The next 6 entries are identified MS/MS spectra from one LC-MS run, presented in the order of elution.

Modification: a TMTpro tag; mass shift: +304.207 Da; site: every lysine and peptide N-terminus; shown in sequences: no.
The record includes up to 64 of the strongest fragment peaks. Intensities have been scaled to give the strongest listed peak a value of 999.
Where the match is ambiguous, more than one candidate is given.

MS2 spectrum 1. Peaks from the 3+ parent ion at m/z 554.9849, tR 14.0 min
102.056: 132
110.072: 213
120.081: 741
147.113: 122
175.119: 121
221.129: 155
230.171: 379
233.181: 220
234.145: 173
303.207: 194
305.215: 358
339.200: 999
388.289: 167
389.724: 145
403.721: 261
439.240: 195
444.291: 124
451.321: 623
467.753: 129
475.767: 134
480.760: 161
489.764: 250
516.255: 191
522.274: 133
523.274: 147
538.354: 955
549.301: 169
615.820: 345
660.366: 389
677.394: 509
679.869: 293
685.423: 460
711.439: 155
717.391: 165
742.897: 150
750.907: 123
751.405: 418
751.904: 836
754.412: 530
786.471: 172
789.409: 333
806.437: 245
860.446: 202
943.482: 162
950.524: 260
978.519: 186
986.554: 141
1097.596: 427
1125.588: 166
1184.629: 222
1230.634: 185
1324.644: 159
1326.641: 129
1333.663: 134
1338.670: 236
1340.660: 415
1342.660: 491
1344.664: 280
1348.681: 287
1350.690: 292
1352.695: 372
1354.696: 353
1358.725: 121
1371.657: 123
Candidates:
#1 RTDEATFSK (99%)
Mods: only the fixed ones
Precursor error: +5.7 ppm
Stretches of unproven order: R1-D3
Explained peaks:
102.06 → imm. E
120.08 → imm. F
305.22 → cleaved tag
339.20 → b3++
403.72 → b4++
439.24 → b5++
451.32 → y1+
480.76 → b6-H2O++
489.76 → b6++
538.35 → y2+
660.37 → b3-NH3+
677.39 → b3+
685.42 → y3+
786.47 → y4+
789.41 → b4-NH3+
806.44 → b4+
860.45 → b5-NH3+
950.52 → a6+
978.52 → b6+
986.55 → y6+
1097.60 → a7+
1125.59 → b7+

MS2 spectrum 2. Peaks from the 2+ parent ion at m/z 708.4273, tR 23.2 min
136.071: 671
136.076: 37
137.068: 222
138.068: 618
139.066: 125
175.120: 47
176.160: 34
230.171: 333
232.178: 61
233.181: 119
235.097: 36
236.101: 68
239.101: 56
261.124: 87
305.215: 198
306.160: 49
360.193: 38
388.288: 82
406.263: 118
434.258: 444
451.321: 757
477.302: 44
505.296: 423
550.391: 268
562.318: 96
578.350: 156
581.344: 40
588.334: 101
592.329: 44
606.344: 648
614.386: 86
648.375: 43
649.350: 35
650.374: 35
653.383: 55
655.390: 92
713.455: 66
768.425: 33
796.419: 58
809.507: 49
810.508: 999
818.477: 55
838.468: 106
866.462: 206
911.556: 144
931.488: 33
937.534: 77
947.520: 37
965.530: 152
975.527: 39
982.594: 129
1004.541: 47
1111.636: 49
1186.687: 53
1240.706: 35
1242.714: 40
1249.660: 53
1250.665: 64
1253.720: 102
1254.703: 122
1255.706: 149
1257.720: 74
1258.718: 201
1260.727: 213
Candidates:
#1 EATPYVK (99%)
Mods: only the fixed ones
Precursor error: +5.9 ppm
Stretches of unproven order: none
Explained peaks:
136.08 → imm. Y
261.12 → int(PY)
305.22 → cleaved tag
360.19 → int(PYV)
406.26 → a1+
434.26 → b1+
451.32 → y1+
477.30 → a2+
505.30 → b2+
550.39 → y2+
578.35 → a3+
588.33 → b3-H2O+
606.34 → b3+
713.46 → y3+
810.51 → y4+
838.47 → a5+
866.46 → b5+
911.56 → y5+
937.53 → a6+
947.52 → b6-H2O+
965.53 → b6+
982.59 → y6+

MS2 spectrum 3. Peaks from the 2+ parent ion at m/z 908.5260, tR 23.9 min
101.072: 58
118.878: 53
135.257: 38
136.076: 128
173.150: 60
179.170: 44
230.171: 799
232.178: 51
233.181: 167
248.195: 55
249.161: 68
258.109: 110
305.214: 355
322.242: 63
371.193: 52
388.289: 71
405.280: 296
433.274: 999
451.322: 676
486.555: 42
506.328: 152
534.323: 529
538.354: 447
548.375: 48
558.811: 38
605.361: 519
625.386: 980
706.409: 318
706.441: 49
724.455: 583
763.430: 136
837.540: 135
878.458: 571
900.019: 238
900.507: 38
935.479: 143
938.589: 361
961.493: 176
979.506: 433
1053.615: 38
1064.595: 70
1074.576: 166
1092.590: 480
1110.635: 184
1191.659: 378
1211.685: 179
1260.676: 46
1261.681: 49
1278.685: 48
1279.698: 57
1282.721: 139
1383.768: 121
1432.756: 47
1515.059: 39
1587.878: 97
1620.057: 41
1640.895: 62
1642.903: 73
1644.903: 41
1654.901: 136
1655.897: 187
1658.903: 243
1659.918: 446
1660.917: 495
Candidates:
#1 QTATGDTIVSSK (99%)
Mods: only the fixed ones
Precursor error: +7.7 ppm
Stretches of unproven order: none
Explained peaks:
101.07 → imm. Q
305.21 → cleaved tag
405.28 → a1+
433.27 → b1+
451.32 → y1+
506.33 → a2+
534.32 → b2+
538.35 → y2+
605.36 → b3+
625.39 → y3+
706.41 → b4+
706.44 → y4-H2O+
724.46 → y4+
763.43 → b5+
837.54 → y5+
878.46 → b6+
938.59 → y6+
961.49 → b7-H2O+
979.51 → b7+
1053.62 → y7+
1064.60 → a8+
1074.58 → b8-H2O+
1092.59 → b8+
1110.64 → y8+
1191.66 → b9+
1211.69 → y9+
1260.68 → b10-H2O+
1261.68 → b10-H2O+ iso1
1278.69 → b10+
1279.70 → b10+ iso1
1282.72 → y10+
1383.77 → y11+

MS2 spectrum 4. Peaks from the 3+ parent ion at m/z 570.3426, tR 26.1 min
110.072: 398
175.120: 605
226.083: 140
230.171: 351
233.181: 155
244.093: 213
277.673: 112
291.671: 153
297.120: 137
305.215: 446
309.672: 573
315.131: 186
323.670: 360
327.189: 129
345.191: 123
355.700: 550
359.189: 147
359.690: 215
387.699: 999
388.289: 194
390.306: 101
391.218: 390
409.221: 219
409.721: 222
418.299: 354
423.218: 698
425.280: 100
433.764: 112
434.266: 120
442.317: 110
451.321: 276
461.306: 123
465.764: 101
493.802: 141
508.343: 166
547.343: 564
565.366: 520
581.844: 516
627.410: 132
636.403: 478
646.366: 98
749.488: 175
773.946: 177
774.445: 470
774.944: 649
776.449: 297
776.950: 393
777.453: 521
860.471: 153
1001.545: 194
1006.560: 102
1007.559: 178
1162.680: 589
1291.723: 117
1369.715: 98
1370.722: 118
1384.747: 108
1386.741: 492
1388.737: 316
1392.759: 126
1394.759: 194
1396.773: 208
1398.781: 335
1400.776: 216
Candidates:
#1 LEPSELKER (90%)
Mods: only the fixed ones
Precursor error: +2.5 ppm
Stretches of unproven order: P3-E5, L6-E8
Explained peaks:
175.12 → y1+
305.22 → cleaved tag
390.31 → a1+
418.30 → b1+
425.28 → y4++
547.34 → b2+
581.84 → y7++
646.37 → y8++
860.47 → b5+
1162.68 → y7+
1291.72 → y8+

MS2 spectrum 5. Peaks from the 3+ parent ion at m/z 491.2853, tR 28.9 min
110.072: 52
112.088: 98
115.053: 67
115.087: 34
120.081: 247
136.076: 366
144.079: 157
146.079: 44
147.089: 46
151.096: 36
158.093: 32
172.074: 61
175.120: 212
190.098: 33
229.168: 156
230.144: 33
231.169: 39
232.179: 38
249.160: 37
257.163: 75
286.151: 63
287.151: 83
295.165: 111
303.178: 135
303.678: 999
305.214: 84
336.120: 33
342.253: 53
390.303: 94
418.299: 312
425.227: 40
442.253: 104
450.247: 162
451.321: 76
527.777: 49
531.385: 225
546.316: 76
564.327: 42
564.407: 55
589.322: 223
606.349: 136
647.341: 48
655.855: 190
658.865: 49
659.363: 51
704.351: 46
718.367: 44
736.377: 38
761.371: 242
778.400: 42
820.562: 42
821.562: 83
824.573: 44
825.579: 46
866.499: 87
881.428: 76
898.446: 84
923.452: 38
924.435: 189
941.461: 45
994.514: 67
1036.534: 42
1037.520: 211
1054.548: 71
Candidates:
#1 ILYGDFRQR (99%)
Mods: only the fixed ones
Precursor error: +4.9 ppm
Stretches of unproven order: G4-D5
Explained peaks:
112.09 → imm. R-NH3
120.08 → imm. F
136.08 → imm. Y
158.09 → y1-NH3+
175.12 → y1+
230.14 → y3++
286.15 → y2-NH3+
295.17 → y4-NH3++
303.18 → y2+
303.68 → y4++
305.21 → cleaved tag
336.12 → int(YGD)
390.30 → a1+
418.30 → b1+
442.25 → y3-NH3+
527.78 → y8++
531.39 → b2+
589.32 → y4-NH3+
606.35 → y4+
704.35 → y5-NH3+
761.37 → y6-NH3+
778.40 → y6+
866.50 → b5+
923.45 → y7-H2O+
924.44 → y7-NH3+
941.46 → y7+
1036.53 → y8-H2O+
1037.52 → y8-NH3+
1054.55 → y8+

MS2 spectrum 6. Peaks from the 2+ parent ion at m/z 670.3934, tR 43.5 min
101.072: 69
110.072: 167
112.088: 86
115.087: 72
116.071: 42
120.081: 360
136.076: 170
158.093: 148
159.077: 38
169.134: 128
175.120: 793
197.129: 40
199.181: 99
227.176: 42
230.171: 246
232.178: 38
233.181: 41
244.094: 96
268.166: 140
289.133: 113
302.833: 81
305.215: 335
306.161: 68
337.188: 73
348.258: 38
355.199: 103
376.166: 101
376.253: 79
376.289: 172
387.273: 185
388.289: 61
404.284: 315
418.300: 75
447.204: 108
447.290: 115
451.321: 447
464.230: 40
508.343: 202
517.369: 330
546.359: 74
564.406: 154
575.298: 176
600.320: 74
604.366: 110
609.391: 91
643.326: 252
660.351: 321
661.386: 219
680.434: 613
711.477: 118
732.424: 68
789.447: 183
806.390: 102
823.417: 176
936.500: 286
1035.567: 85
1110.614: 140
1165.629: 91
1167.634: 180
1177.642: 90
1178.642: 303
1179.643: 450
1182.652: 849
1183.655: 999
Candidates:
#1 VLYPVASMR (99%)
Mods: only the fixed ones
Precursor error: +5.1 ppm
Stretches of unproven order: P4-V5, A6-S7
Explained peaks:
112.09 → imm. R-NH3
136.08 → imm. Y
158.09 → y1-NH3+
175.12 → y1+
268.17 → int(PVA)
289.13 → y2-NH3+
305.22 → cleaved tag
306.16 → y2+
355.20 → int(PVAS)
376.17 → y3-NH3+
376.29 → a1+
404.28 → b1+
447.20 → y4-NH3+
464.23 → y4+
517.37 → b2+
643.33 → y6-NH3+
660.35 → y6+
661.39 → prec-H2O++
680.43 → b3+
806.39 → y7-NH3+
823.42 → y7+
936.50 → y8+

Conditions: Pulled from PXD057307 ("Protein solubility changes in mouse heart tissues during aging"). The analysed material came from Mus musculus. Tissue fractions run on short SDS gels, in-gel trypsin digestion, 18-plex TMT labeling, pooled, basic pH reverse phase fractionation, nano C18 90 min gradient, Q Exactive HF data-dependent acquisition with HCD. Experimental condition: material: heart tissue; fraction: 31. Enzyme used for proteolysis: trypsin. The instrument in this experiment was Q Exactive HF; ions were fragmented by HCD.